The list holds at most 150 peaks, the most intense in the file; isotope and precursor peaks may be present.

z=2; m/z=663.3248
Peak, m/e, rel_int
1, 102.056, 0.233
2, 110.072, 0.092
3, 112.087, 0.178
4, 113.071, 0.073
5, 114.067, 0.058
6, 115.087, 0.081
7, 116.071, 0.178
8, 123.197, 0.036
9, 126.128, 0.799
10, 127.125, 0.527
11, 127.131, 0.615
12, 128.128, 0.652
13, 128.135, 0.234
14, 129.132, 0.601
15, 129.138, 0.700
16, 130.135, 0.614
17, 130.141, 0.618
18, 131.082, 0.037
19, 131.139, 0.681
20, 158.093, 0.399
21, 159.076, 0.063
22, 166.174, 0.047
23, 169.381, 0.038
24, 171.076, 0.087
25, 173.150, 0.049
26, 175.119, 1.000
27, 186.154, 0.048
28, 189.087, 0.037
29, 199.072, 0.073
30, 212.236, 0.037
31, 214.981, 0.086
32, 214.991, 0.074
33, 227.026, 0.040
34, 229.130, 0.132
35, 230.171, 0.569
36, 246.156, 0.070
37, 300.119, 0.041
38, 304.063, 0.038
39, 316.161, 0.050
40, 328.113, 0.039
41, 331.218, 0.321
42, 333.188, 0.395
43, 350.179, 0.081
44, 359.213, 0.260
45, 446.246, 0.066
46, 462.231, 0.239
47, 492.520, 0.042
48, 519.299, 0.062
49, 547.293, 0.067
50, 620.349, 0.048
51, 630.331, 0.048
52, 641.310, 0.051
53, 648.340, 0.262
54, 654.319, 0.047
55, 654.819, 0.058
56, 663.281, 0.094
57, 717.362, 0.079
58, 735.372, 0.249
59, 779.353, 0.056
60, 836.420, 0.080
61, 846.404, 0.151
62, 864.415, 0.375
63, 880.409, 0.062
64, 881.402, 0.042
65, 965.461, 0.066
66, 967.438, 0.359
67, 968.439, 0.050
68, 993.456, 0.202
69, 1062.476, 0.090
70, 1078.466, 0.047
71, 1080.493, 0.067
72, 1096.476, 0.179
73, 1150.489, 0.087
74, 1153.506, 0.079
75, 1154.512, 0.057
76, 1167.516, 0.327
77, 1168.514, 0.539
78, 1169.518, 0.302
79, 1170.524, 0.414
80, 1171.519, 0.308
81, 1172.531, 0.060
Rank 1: [TMT6plex]-ESTTSEQ[Deamidated]SAR
Certainty: very strong, 99%
Modifications: a TMT 6/10/11-plex tag on the N-terminus and deamidation on Q7
Precursor mass error: +3.1 ppm
Bond coverage: 9 of 9
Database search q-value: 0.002
From protein: ATP synthase F(1) complex subunit gamma, mitochondrial (Atp5f1c, Q91VR2)
Protein positions: 244-253
Organism: Mus musculus
Stretches of unproven order: none
Peak assignments: 175.119 y1 | 126.128 reporter ion | 129.138 reporter ion | 131.139 reporter ion | 128.128 reporter ion | 130.141 reporter ion | 127.131 reporter ion | 130.135 reporter ion | 129.132 reporter ion | 230.171 cleaved tag | 127.125 reporter ion | 158.093 y1-NH3 | 333.188 y3 | 864.415 b6 | 967.438 y9 | 331.218 a1 | 648.340 b4 | 359.213 b1 | 735.372 b5 | 462.231 y4 | 128.135 reporter ion | 102.056 immonium E | 993.456 b7 | 112.087 immonium R-NH3 | 846.404 b6-H2O | 229.130 y2-NH3 | 1062.476 b8-H2O | 171.076 int(ST-H2O) | 836.420 a6 | 717.362 b5-H2O | 246.156 y2 | 1080.493 b8 | 547.293 b3 | 446.246 b2 | 965.461 a7 | 159.076 int(SA) | 519.299 a3 | 880.409 y8 | 654.819 parent-H2O(2+) iso1 | 779.353 y7 | 316.161 y3-NH3 | 968.439 y9 iso1 | 620.349 a4 | 630.331 b4-H2O | 654.319 parent-H2O(2+) | 189.087 int(ST) | 131.082 int(SA-CO)

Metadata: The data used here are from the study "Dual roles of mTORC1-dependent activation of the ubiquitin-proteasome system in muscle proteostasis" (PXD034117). Species sampled: Mus musculus. Experimental condition: material: skeletal muscle. The peptides come from proteins digested with trypsin. Data acquired on Q Exactive HF.